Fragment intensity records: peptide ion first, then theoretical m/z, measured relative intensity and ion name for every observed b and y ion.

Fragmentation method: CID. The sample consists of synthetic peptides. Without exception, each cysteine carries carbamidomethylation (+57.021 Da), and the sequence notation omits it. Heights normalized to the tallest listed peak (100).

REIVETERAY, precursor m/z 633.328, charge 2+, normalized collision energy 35
182.08	3	y1
253.12	8	y2
286.15	8	b2
399.24	5	b3
409.22	45	y3
498.30	31	b4
507.27	100	b8^2
538.26	5	y4
542.79	23	b9^2
627.35	39	b5
639.31	18	y5
728.39	15	b6
768.35	11	y6
857.44	52	b7
867.42	10	y7
980.50	26	y8
1109.55	23	y9

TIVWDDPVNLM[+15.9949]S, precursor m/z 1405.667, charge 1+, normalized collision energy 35
480.21	3	y4
500.29	1	b4
615.31	1	b5
676.33	57	y6
730.34	5	b6
791.36	21	y7
827.39	2	b7
906.39	9	y8
926.46	28	b8
1040.50	20	b9
1092.47	55	y9
1153.59	100	b10
1191.54	30	y10
1300.62	70	b11

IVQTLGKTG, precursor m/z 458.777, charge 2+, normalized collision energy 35
177.09	14	y2
213.16	38	b2
305.18	8	y3
341.22	32	b3
352.70	44	y7^2
362.20	100	y4
370.74	4	b7^2
402.23	3	y8^2
421.26	51	b8^2
442.27	13	b4
475.29	19	y5
555.35	48	b5
576.34	53	y6
612.37	9	b6
704.39	79	y7
740.47	28	b7
803.46	3	y8
841.51	2	b8

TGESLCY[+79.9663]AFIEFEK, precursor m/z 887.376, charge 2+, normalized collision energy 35
276.16	7	y2
288.12	6	b3
375.15	8	b4
423.22	26	y3
442.23	11	y7^2
488.24	7	b5
552.27	100	y4
563.75	3	y8^2
643.76	32	y9^2
648.27	11	b6
665.35	47	y5
700.30	22	y10^2
743.82	16	y11^2
808.34	26	y12^2
812.42	58	y6
836.85	24	y13^2
891.30	2	b7
962.33	18	b8
1109.40	30	b9
1126.49	61	y8
1222.48	47	b10
1286.52	88	y9
1351.53	25	b11
1399.60	32	y10
1486.63	32	y11
1498.60	14	b12
1627.64	15	b13